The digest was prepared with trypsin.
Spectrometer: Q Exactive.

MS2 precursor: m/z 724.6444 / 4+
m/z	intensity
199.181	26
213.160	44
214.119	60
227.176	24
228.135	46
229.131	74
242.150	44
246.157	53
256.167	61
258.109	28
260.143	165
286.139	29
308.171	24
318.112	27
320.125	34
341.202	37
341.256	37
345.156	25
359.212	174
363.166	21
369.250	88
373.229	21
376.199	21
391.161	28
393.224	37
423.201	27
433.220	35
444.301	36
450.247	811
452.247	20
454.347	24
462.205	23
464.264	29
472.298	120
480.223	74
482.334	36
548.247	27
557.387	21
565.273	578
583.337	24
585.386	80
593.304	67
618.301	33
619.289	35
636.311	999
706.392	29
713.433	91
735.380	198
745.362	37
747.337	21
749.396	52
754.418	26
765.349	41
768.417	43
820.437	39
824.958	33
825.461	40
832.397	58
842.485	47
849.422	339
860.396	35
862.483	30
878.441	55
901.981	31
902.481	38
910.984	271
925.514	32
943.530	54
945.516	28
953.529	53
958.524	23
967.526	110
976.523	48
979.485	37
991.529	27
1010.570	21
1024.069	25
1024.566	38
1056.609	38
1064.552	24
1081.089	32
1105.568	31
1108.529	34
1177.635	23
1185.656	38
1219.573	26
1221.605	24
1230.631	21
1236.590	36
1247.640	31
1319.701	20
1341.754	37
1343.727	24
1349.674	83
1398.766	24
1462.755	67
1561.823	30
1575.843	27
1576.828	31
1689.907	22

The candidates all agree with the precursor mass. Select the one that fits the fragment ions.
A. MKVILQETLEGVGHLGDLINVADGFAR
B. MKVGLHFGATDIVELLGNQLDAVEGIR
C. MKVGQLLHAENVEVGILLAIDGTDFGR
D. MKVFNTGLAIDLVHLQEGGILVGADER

Candidate A: MKVILQETLEGVGHLGDLINVADGFAR. The b and y ion matches total 26 for A, 2 for B, 5 for C and 4 for D.

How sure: very high, 99%
Matched peaks:
* 246.157 = y2
* 393.224 = y3
* 450.247 = y4
* 565.273 = y5
* 636.311 = y6
* 735.380 = y7
* 849.422 = y8
* 1247.640 = y12
* 749.396 = y14²⁺
* 260.143 = b2
* 359.212 = b3
* 472.298 = b4
* 585.386 = b5
* 713.433 = b6
* 842.485 = b7
* 943.530 = b8
* 1056.609 = b9
* 1185.656 = b10
* 1341.754 = b12
* 1398.766 = b13
* 768.417 = b14²⁺
* 824.958 = b15²⁺
* 910.984 = b17²⁺
* 967.526 = b18²⁺
* 1024.069 = b19²⁺
* 1081.089 = b20²⁺
* 229.131 = y2-NH3
* 376.199 = y3-NH3
* 433.220 = y4-NH3
* 548.247 = y5-NH3
* 618.301 = y6-H2O
* 619.289 = y6-NH3
* 832.397 = y8-NH3
* 341.202 = b3-H2O
* 825.461 = b7-NH3
* 925.514 = b8-H2O
* 901.981 = b17-H2O²⁺
* 958.524 = b18-H2O²⁺
* 444.301 = a4
* 557.387 = a5
* 199.181 = internal IL-CO
* 213.160 = internal VI
* 214.119 = internal NV
* 227.176 = internal IL
* 228.135 = internal IN
* 242.150 = internal LQ
* 258.109 = internal QE
* 286.139 = internal EGV
* 308.171 = internal GHL
* 320.125 = internal DGF
* 341.256 = internal KVI
* 391.161 = internal ADGF
* 423.201 = internal HLGD
* 902.481 = b17-H2O²⁺+i
* 1024.566 = b19²⁺+i